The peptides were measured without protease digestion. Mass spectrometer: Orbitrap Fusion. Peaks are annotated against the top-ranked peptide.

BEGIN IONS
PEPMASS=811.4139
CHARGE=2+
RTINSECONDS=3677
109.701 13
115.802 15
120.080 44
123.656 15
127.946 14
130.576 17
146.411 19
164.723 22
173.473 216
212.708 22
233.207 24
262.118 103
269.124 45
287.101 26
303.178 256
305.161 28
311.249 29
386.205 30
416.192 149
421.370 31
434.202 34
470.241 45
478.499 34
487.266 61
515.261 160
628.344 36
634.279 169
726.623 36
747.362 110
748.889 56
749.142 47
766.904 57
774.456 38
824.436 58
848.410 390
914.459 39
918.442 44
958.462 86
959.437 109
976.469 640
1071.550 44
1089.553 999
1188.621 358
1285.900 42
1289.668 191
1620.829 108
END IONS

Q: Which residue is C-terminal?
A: R = arginine.

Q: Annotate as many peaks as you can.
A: y2 +QR (303.178) | y5 +SED (634.279) | y6 +L (747.362) | y7 +T (848.410) | y8 +Q (976.469) | y9 +I (1089.553) | y10 +V (1188.621) | y11 +T (1289.668) | b3 +FGG (262.118) | b5 +AT (434.202) | y8-H2O (958.462) | y8-NH3 (959.437) | y9-H2O (1071.550) | b5-H2O (416.192) | b6-H2O (515.261) | b7-H2O (628.344) | immonium F (120.080)

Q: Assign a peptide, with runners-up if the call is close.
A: FGGATVIQTLSEDQR (confidence 0.99)

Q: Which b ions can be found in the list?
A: b3 and b5.

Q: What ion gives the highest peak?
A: mz=1089.553; ion=y9; description=the last 9 residues (IQTLSEDQR), charge 1+

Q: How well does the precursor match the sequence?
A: Theory gives m/z 811.4127; the error is then +1.5 ppm.